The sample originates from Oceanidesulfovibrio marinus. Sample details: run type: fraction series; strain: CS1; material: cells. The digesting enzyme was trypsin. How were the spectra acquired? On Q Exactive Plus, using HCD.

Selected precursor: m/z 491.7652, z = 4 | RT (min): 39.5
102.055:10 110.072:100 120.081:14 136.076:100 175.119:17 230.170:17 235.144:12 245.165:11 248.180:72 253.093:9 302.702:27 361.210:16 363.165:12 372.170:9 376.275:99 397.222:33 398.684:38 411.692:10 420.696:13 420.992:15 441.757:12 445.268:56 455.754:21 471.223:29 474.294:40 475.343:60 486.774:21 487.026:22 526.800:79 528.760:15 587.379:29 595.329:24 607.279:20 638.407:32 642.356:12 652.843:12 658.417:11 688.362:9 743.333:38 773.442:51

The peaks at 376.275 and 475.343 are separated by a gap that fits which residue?
The gap amounts to 99.068; the matching residue is valine (V) at residue mass 99.068.

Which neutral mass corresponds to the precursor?
A neutral mass of 1963.032 Da follows from (m/z − 1.00728) × 4.

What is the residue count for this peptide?
Number of residues: 12.

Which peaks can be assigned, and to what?
102.06	immonium E
110.07	immonium H
120.08	immonium F
136.08	immonium Y
230.17	cleaved tag
363.17	b4-H2O(2+)
372.17	b4(2+)
376.28	y1
411.69	b5-H2O(2+)
420.70	b5(2+)
471.22	internal-PPFE
475.34	y2
607.28	b8(2+)
638.41	y3
743.33	b4

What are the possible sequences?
{"[TMT6plex]-HDC[Carbamidomethyl]TPPFEIYVK[TMT6plex]": "very high, 99%"}